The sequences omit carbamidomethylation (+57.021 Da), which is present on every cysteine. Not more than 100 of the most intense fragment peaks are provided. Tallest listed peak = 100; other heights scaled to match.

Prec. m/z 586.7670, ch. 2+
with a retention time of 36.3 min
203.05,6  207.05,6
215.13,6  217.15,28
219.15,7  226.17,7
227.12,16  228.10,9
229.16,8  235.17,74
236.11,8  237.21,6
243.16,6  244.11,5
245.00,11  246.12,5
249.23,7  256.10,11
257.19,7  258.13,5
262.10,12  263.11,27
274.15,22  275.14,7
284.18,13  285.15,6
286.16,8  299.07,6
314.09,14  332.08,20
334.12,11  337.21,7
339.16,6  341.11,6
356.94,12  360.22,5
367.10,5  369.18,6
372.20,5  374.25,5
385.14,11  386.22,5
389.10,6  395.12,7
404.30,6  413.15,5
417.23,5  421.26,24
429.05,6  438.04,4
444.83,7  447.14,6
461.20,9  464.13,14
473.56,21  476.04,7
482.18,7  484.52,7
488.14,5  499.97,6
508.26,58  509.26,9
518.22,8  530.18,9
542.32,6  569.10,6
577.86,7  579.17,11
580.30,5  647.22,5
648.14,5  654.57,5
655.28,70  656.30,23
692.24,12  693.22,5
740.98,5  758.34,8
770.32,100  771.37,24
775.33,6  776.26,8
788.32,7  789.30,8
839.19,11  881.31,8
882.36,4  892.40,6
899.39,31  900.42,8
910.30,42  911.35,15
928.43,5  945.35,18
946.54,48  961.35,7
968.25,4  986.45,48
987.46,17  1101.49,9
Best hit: ADSEDFSFVR, probability 99%
Mods: none
Error: +4.2 ppm
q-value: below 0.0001
Protein's organism: Bacillus subtilis
Order not shown by the fragments: F8-R10
Annotated peaks:
b3-H2O or y2-H2O: 256.10
y2 or b3: 274.15
b4-H2O: 385.14
y3: 421.26
y4: 508.26
y4 M+1: 509.26
b5: 518.22
b6-H2O: 647.22
y5: 655.28
y5 M+1: 656.30
y6: 770.32
y6 M+1: 771.37
y7: 899.39
y7 M+1: 900.42
y8: 986.45
y8 M+1: 987.46
y9: 1101.49

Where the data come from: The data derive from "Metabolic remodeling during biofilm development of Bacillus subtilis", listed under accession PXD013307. In terms of species, the sample is from Bacillus subtilis subsp. subtilis NCIB 3610 = ATCC 6051 = DSM 10. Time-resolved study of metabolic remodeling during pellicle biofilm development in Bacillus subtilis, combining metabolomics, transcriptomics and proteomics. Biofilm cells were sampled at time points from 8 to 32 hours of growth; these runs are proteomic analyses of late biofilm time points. Experimental condition: strain: NCIB 3610; material: pellicle biofilm cells; time: 28 h. The digestion used trypsin. The data were collected using HCD fragmentation. Expect fragment mass errors of up to 0.5 m/z.